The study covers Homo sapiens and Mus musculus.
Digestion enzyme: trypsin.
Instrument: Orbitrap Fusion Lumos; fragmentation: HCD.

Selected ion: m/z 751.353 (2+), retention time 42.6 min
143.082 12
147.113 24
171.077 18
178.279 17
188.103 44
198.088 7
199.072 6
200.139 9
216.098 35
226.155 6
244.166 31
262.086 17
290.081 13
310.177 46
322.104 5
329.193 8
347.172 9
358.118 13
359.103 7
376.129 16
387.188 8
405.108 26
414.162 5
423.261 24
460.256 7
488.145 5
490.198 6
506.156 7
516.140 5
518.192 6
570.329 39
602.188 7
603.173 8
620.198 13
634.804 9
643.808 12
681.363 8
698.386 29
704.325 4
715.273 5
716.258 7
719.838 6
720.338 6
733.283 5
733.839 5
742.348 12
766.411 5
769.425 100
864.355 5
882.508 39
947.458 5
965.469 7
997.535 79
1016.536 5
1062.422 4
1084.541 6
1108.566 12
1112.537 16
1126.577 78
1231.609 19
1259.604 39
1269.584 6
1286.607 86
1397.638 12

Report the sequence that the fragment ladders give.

Precursor: m/z 751.353; charge: 2+; neutral mass: 1500.691 Da.

y ladder, starting at 19.018 for water plus a proton, read from the C-terminus:
y1 147.113: +128.095 = K
y2 310.177: +163.064 = Y
y3 423.261: +113.084 = L/I
y4 570.329: +147.068 = F
y5 698.386: +128.057 = Q
y6 769.425: +71.039 = A
y7 882.508: +113.083 = L/I
y8 997.535: +115.027 = D
y9 1126.577: +129.042 = E
y10 1286.607: +160.030 = C(+57.02)
MH+ minus the last y ion: 215.09 = a mass that would fit N + T, or Q + S

b-ion series, N-terminus onward, starting at 1.007 (a proton):
b2 216.098: +215.091 = a mass that would fit N + T, or Q + S
b3 376.129: +160.031 = C(+57.02)
b5 620.198: +244.069 = a mass that would fit D + E, or M(+15.99) + P
b6 733.283: +113.085 = L/I

That gives [gap 215.091]C(+57.02)EDLAQFLYK; these steps do not settle the rest. Any L could be I.

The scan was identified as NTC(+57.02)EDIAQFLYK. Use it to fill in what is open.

NT accounts for the 215.091 gap (calc. 215.091).
Total: 1500.692 Da calculated, 1500.691 Da from the precursor.

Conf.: 99%
Fragment ions: 147.11 (y1 +K) | 310.18 (y2 +Y) | 423.26 (y3 +L) | 570.33 (y4 +F) | 698.39 (y5 +Q) | 769.43 (y6 +A) | 882.51 (y7 +I) | 997.54 (y8 +D) | 1126.58 (y9 +E) | 1286.61 (y10 +C(+57.02)) | 643.81 (y10++) | 216.10 (b2 +NT) | 376.13 (b3 +C(+57.02)) | 620.20 (b5 +ED) | 733.28 (b6 +I) | 681.36 (y5-NH3) | 1108.57 (y9-H2O) | 1269.58 (y10-NH3) | 634.80 (y10-H2O++) | 198.09 (b2-H2O) | 199.07 (b2-NH3) | 358.12 (b3-H2O) | 359.10 (b3-NH3) | 488.15 (b4-NH3) | 602.19 (b5-H2O) | 603.17 (b5-NH3) | 715.27 (b6-H2O) | 716.26 (b6-NH3) | 1062.42 (b9-NH3) | 188.10 (a2) | 742.35 (precursor-H2O++) | 262.09 (int. TC(+57.02)) | 290.08 (int. C(+57.02)E) | 347.17 (int. AQF) | 405.11 (int. C(+57.02)ED) | 460.26 (int. IAQF) | 506.16 (int. TC(+57.02)ED) | 518.19 (int. C(+57.02)EDI)